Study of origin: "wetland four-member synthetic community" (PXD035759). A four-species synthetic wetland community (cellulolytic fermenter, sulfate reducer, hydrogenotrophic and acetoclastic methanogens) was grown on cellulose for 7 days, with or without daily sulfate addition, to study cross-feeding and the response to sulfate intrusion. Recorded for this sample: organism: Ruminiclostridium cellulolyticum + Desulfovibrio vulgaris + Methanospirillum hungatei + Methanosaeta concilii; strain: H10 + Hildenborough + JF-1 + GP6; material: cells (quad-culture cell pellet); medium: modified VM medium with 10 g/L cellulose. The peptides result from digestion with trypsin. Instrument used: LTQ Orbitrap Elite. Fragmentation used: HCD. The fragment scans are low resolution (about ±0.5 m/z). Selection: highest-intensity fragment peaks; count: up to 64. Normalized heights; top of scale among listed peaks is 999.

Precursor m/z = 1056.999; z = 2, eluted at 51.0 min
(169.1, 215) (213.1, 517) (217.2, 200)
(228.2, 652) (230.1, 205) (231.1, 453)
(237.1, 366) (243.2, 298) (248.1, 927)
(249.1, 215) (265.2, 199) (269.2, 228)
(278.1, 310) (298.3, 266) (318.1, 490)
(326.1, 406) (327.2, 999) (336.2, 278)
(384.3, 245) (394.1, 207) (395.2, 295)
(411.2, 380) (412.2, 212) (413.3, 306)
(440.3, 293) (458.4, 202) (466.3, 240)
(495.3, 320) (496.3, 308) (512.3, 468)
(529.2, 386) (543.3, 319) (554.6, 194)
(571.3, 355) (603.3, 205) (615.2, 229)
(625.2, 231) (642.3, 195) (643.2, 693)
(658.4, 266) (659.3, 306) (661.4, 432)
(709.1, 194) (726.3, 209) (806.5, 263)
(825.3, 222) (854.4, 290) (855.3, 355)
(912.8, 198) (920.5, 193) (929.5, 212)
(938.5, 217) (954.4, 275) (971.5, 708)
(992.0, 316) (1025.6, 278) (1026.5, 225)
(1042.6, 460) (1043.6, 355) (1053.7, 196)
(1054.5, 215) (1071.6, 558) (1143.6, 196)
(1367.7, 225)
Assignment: LNVLMASNQAPDISFTYND
Confidence: 99%
Theoretical neutral mass: 2111.9834 Da
Cleavages seen: 11 of 18
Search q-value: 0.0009
Source protein: Extracellular solute-binding protein family 1 (Ccel_0145, B8I4H9)
Protein positions: 102-120
Precursor neutral mass: 2111.983 Da
Residues the ladder does not order: L1-N2, A6-Q9, P11-I13, N18-D19
Peaks accounted for: [(248.1, "y2+"), (411.2, "y3+"), (512.3, "y4+"), (659.3, "y5+"), (1071.6, "y9+"), (228.2, "b2+"), (327.2, "b3+"), (440.3, "b4+"), (571.3, "b5+"), (971.5, "b9+"), (1042.6, "b10+"), (1367.7, "b13+"), (230.1, "y2-H2O+"), (394.1, "y3-NH3+"), (1054.5, "y9-NH3+"), (954.4, "b9-NH3+"), (1025.6, "b10-NH3+"), (543.3, "a5+"), (642.3, "y5-NH3+ or b6+"), (1026.5, "b10-NH3+ isotope"), (1043.6, "b10+ isotope")]